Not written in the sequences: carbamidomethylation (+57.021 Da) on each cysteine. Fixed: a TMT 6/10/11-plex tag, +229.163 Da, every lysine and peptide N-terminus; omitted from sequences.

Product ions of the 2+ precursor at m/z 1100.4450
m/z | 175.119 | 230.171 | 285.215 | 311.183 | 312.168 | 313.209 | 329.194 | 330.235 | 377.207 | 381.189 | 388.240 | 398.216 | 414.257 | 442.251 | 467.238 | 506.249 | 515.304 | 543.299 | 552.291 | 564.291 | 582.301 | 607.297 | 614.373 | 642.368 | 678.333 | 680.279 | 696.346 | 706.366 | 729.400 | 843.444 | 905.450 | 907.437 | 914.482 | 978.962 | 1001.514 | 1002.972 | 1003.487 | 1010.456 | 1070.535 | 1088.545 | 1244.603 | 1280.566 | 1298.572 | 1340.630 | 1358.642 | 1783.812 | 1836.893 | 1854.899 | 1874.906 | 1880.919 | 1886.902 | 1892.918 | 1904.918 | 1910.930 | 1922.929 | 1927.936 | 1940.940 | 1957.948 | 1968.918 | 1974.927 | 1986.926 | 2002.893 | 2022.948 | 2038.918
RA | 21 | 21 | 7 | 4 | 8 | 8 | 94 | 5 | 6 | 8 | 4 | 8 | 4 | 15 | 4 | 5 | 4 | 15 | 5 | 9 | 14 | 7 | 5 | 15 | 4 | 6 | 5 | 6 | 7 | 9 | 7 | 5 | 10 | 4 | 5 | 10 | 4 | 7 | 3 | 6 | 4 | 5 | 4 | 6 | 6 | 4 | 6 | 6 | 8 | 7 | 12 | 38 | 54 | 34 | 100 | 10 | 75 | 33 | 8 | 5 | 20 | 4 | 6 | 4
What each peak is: 175.119 = y1 +R, 329.194 = y3 +PG, 680.279 = y6 +PSS(ph), 377.207 = b1 +M(ox), 506.249 = b2 +E, 607.297 = b3 +T, 706.366 = b4 +V, 907.437 = b6 +SN, 311.183 = y3-H2O, 312.168 = y3-NH3, 398.216 = y4-H3PO4, 582.301 = y6-H3PO4, 696.346 = y7-H3PO4, 442.251 = b2-CH4SO, 543.299 = b3-CH4SO, 642.368 = b4-CH4SO, 729.400 = b5-CH4SO, 843.444 = b6-CH4SO, 914.482 = b7-CH4SO, 230.171 = intact tag
Likeliest peptide: M(ox)ETVSNAS(ph)SSSNPSS(ph)PGR
Match confidence: very low
Close rivals: M(ox)ETVSNASS(ph)SSNPSS(ph)PGR - very low; M(ox)ETVSNASSSS(ph)NPSS(ph)PGR - very low; M(ox)ETVSNASSS(ph)SNPSS(ph)PGR - very low
Source protein: Sister chromatid cohesion protein PDS5 homolog B (PDS5B, Q9NTI5) | Location: 1152-1169 | Protein's organism: Homo sapiens

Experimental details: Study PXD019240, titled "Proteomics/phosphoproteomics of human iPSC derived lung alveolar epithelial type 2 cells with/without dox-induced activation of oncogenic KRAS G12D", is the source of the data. Sample species: Homo sapiens. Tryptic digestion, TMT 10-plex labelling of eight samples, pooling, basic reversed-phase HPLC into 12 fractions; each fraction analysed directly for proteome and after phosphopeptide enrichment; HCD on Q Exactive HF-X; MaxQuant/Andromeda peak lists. Sample conditions: strain: iPSC line with NKX2-1 GFP and SFTPC tdTomato reporters; material: iPSC-derived alveolar epithelial type 2 cells; genotype: doxycycline-inducible KRAS G12D in AAVS1; extract: phosphopeptide enrichment; tmt mix: doxycycline vs vehicle. The digest was prepared with trypsin. Instrument of acquisition: Q Exactive HF-X. Fragment peaks have been charge-reduced to 1+ wherever their charge could be determined.